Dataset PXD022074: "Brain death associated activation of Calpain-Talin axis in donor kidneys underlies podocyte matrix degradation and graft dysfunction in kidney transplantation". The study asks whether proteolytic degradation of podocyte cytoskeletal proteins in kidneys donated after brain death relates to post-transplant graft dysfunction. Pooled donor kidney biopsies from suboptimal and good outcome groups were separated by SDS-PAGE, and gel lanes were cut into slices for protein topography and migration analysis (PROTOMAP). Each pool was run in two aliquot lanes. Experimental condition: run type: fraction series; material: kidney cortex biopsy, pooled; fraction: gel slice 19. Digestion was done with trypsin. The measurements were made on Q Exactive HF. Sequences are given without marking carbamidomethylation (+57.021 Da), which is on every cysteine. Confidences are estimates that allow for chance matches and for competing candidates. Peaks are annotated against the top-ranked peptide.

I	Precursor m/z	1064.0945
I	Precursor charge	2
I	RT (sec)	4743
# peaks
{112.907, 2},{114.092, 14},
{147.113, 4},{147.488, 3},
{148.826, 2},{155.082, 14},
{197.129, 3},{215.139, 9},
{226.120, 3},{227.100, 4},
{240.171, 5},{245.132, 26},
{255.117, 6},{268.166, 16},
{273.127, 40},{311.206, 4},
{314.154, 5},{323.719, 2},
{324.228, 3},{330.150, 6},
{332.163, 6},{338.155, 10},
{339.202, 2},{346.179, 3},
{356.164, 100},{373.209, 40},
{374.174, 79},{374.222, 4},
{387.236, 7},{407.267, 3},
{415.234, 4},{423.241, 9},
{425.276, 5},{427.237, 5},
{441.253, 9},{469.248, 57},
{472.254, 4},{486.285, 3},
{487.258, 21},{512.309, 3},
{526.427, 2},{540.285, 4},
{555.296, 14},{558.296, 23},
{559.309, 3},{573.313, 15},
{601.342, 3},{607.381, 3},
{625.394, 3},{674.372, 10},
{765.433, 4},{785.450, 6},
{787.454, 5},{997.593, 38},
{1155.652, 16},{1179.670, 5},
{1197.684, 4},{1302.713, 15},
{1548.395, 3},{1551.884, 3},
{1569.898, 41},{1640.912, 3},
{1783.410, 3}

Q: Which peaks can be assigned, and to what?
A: 147.113 (y1 +K); 373.209 (y3 +PE); 486.285 (y4 +L); 674.372 (y6 +TS); 787.454 (y7 +L); 997.593 (y9 +PL); 1155.652 (y11 +GT); 1302.713 (y12 +F); 1569.898 (y15 +PGL); 785.450 (y15^2+); 1640.912 (y16 +A); 273.127 (b2 +[+26.0157]-VM[+15.9949]); 374.174 (b3 +T); 487.258 (b4 +I); 558.296 (b5 +A); 1551.884 (y15-18); 255.117 (b2-18); 356.164 (b3-18); 469.248 (b4-18); 540.285 (b5-18); 245.132 (a2); 346.179 (a3); 155.082 (int(PG)); 197.129 (int(TI-18)); 215.139 (int(TI)); 226.120 (int(APG)); 227.100 (int(PE)); 268.166 (int(PGL)); 324.228 (int(PLL)); 339.202 (int(IAPG)); 415.234 (int(PGLF)); 425.276 (int(TPLL)); 472.254 (int(PGLFG)); 512.309 (int(PLLTS)); 625.394 (int(PLLTSL))

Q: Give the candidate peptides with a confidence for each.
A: [+26.0157]-VM[+15.9949]TIAPGLFGTPLLTSLPEK
Confidence: fairly high, 90%

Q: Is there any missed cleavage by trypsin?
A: Count: 0.

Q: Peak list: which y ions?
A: y1, y3, y4, y6, y7, y9, y11, y12, y15 and y16.

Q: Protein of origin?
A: 3-hydroxyacyl-CoA dehydrogenase type-2 (HSD17B10, Q99714), residues 193 to 212.